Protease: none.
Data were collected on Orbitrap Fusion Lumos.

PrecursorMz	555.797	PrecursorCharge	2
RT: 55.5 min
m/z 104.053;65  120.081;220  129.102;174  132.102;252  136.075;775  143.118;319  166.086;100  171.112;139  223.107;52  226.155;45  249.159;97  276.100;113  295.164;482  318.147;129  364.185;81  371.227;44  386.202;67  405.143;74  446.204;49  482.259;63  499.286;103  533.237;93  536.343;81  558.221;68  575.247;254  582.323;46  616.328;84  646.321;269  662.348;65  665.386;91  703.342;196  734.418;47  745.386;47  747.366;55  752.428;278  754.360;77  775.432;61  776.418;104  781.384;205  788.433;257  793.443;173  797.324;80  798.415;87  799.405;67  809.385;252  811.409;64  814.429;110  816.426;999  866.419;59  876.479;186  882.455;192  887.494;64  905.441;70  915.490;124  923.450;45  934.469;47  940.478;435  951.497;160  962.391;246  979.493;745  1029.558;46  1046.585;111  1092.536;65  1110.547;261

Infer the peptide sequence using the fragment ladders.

The precursor at m/z 555.797, charge 2+, has a neutral mass of 1109.579 Da.

The y series goes from the C-terminus, and its starting value is water plus a proton (19.018):
y1 132.102: +113.084 = L/I
y2 295.164: +163.062 = Y
y4 536.343: +241.179 = a gap consistent with K + L/I
y5 665.386: +129.043 = E
y6 793.443: +128.057 = Q
y7 940.478: +147.035 = M(+15.99)
From the last y ion to the intact peptide (MH+): 170.11 = a gap consistent with A + V, or G + L/I

b ladder from the N-terminus, baseline proton = 1.007:
b2 171.112: +170.105 = a gap consistent with A + V, or G + L/I
b3 318.147: +147.035 = M(+15.99)
b4 446.204: +128.057 = Q
b5 575.247: +129.043 = E
b6 703.342: +128.095 = K
b7 816.426: +113.084 = L/I
b8 979.493: +163.067 = Y
Subtracting water and the last b ion from MH+: 113.08 = L/I

Putting the steps together: (170.105 Da)M[Oxidation]QEKLYL. This is not a full sequence. Mass does not tell L from I, so L stands for either.

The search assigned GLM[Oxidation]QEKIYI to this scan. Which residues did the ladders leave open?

170.105 = GL (calculated 170.106)
Total: 1109.579 Da calculated, 1109.579 Da from the precursor.

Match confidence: almost certain, 99%
Labelled peaks: 104.05 (immonium M), 132.10 (y1), 136.08 (immonium Y), 143.12 (a2), 171.11 (b2), 276.10 (int M[Oxidation]Q), 295.16 (y2), 318.15 (b3), 371.23 (int EKI), 386.20 (int QEK), 405.14 (int M[Oxidation]QE), 446.20 (b4), 499.29 (int QEKI), 533.24 (int M[Oxidation]QEK), 536.34 (y4), 558.22 (b5-NH3), 575.25 (b5), 665.39 (y5), 703.34 (b6), 752.43 (b7-CH4SO), 775.43 (y6-H2O), 776.42 (y6-NH3), 788.43 (a7), 793.44 (y6), 798.42 (b7-H2O), 799.41 (b7-NH3), 816.43 (b7), 876.48 (y7-CH4SO), 915.49 (b8-CH4SO), 923.45 (y7-NH3), 940.48 (y7), 951.50 (a8), 979.49 (b8)
Likely also present: MPKMKMPTF, 2+, precursor 555.78. Ions: 166.09 (y1), 364.19 (y3), 616.33 (b5), 747.37 (b6), 754.36 (y6), 882.46 (y7)